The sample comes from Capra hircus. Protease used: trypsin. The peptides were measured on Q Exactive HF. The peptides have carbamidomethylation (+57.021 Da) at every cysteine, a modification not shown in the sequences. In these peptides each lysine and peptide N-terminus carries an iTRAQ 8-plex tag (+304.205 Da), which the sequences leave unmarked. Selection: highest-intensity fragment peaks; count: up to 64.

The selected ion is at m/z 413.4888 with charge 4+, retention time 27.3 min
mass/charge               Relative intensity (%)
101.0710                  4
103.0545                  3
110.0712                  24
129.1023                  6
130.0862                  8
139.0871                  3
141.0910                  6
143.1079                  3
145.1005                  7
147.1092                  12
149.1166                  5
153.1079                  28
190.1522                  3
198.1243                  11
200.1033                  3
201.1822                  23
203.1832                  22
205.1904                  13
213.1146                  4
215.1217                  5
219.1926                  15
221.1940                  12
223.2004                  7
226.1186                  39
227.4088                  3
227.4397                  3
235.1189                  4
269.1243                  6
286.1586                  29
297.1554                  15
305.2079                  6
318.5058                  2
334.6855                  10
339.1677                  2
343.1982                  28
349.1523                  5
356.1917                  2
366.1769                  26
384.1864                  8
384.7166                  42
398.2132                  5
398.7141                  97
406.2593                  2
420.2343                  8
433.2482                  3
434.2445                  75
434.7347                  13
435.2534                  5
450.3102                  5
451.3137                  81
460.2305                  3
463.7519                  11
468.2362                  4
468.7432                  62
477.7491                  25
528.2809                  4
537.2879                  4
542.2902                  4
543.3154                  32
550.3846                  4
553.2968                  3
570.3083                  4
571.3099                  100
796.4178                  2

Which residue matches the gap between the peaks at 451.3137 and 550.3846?
Gap 99.0709: valine (V), residue mass 99.0684.

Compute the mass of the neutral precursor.
1649.926 Da, calculated as (m/z − 1.00728) × 4.

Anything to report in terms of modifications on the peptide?
None.

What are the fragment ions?
571.3099 is b(2), 398.7141 is b(4)^2+, 451.3137 is y(1), 468.7432 is b(6)-H2O^2+, 226.1186 is int. PQ, 543.3154 is a(2), 286.1586 is b(2)^2+, 477.7491 is b(6)^2+, 110.0712 is Imm-H, 297.1554 is int. PQA, 198.1243 is int. PQ-CO, 334.6855 is b(3)^2+, 384.1864 is int. PQAS, 305.2079 is intact tag, 235.1189 is int. HP, 550.3846 is y(2), 101.0710 is Imm-Q, 553.2968 is b(2)-H2O, 200.1033 is int. QA, 796.4178 is b(4), 406.2593 is a(1)

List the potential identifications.
1) EHPQASFVK (confidence 99%)

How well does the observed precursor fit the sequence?
The calculated value is m/z 413.4910, and the resulting error is -5.4 ppm.

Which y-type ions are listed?
y1 and y2.

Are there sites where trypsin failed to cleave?
No site was missed.

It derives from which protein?
Thioredoxin domain-containing protein (A0A8C2PGQ1), residues 80 to 88 (shared; other genes: 4).